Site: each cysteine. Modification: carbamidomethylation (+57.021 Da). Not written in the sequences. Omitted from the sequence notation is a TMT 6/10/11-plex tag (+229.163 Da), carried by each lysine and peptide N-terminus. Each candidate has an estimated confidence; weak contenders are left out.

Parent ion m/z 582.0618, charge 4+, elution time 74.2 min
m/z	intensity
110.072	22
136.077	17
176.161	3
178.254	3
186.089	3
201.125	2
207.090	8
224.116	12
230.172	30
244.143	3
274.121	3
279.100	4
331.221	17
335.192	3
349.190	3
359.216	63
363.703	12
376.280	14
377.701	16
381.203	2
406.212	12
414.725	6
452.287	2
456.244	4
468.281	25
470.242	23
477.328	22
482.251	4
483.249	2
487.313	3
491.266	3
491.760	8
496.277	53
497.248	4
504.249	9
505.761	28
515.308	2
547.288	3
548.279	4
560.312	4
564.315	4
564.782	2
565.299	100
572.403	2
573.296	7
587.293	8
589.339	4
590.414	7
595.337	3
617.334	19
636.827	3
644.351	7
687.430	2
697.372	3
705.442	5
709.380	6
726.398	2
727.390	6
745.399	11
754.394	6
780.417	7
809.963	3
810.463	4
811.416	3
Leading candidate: VACHNQAYVGQYDLTK
Match probability: 0.99
PTMs: only the fixed ones | Mass error: +8.2 ppm | Intensity explained: 31% | Cleavages seen: 11 of 15 | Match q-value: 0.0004 | Protein match: Pyruvate:ferredoxin oxidoreductase (Dhaf_0054, B8FY18) | Neutral mass: 2324.218 Da | Specificity: one end was not made by the enzyme
Explained peaks: 110.072 (immonium H); 136.077 (immonium Y); 230.172 (whole tag); 349.190 (b4++); 376.280 (y1); 406.212 (b5++); 470.242 (b6++); 477.328 (y2); 497.248 (b7-NH3++); 505.761 (b7++); 560.312 (b3); 572.403 (y3-H2O); 587.293 (b8++); 590.414 (y3); 636.827 (b9++); 687.430 (y4-H2O); 697.372 (b4); 705.442 (y4); 811.416 (b5)

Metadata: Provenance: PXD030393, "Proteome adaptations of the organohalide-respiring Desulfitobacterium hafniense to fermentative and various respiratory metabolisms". Taxon: Desulfitobacterium hafniense DCB-2. The digesting enzyme was trypsin. Mass spectrometer: Orbitrap Fusion Lumos. Fragmentation method: HCD.